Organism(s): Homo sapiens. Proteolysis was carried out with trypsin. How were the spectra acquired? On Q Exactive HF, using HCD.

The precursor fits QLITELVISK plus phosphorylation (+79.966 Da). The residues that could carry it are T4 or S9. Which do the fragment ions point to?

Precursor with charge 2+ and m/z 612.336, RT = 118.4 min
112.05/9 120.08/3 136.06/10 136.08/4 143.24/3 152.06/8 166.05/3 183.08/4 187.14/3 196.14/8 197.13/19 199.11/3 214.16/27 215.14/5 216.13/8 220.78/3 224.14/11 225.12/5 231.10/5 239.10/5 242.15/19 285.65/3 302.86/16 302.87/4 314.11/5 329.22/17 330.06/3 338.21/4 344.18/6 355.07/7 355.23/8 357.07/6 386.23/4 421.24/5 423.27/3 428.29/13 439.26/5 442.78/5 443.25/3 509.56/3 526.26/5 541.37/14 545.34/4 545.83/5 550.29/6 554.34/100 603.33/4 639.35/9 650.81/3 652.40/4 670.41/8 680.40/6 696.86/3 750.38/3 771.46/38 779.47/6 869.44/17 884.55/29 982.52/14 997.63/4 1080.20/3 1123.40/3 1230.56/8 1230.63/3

A modification at S9 accounts for y2 at 314.11, y4 at 526.26 and y5 at 639.35, whereas one at T4 does not. So it is S9: QLITELVIS[+79.9663]K.

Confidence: 99%
Peak annotations:
int. IT-CO: 187.14
int. IT-H2O: 197.13
a2: 214.16
int. IT: 215.14
y2-H3PO4: 216.13
b2-H2O: 224.14
b2-NH3: 225.12
int. TE: 231.10
b2: 242.15
y2: 314.11
y3-H3PO4: 329.22
b3-NH3: 338.21
int. ITE: 344.18
b3: 355.23
y7-H3PO4++: 386.23
y4-H3PO4: 428.29
b4-NH3: 439.26
y8-H3PO4++: 442.78
int. TELV: 443.25
y4: 526.26
y5-H3PO4: 541.37
precursor-H2O++: 603.33
y5: 639.35
y6-H3PO4: 670.41
b6-H2O: 680.40
y6-H2O: 750.38
y7-H3PO4: 771.46
b7-H2O: 779.47
y7: 869.44
y8-H3PO4: 884.55
y8: 982.52
y9-H3PO4: 997.63